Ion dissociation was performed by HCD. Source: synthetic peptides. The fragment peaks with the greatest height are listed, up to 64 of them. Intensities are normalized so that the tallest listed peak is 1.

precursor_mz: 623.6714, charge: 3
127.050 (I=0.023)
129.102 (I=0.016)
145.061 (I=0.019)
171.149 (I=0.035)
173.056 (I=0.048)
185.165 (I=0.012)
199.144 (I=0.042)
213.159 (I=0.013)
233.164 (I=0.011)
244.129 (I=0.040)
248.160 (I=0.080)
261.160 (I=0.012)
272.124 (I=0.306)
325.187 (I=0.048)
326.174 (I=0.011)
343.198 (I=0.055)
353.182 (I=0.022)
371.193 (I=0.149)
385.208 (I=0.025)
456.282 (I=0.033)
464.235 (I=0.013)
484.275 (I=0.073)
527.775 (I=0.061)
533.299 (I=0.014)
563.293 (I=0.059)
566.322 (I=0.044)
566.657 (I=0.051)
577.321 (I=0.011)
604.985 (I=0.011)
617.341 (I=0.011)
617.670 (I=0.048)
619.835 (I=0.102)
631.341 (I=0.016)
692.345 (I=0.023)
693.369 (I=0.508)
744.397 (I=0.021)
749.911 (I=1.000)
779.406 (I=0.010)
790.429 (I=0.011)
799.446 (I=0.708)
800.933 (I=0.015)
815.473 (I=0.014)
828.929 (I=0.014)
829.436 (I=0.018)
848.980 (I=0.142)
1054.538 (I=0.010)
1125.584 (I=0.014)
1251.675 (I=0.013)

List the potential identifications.
GDVVLFLASFKDITDTK [very high, 99%]

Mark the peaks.
248.160 y2 | 464.235 y4 | 577.321 y5 | 692.345 y6 | 1054.538 y9 | 527.775 y9^2 | 1125.584 y10 | 563.293 y10^2 | 619.835 y11^2 | 693.369 y12^2 | 749.911 y13^2 | 799.446 y14^2 | 533.299 y14^3 | 848.980 y15^2 | 566.322 y15^3 | 173.056 b2 | 272.124 b3 | 371.193 b4 | 484.275 b5 | 631.341 b6 | 815.473 b8 | 129.102 y1-18 | 353.182 b4-18 | 145.061 a2 | 244.129 a3 | 343.198 a4 | 456.282 a5 | 617.670 p-18^3 | 171.149 internal VV-28 | 185.165 internal VL-28 | 199.144 internal VV | 213.159 internal VL | 233.164 internal LF-28 | 261.160 internal LF | 566.657 y15^3 iso1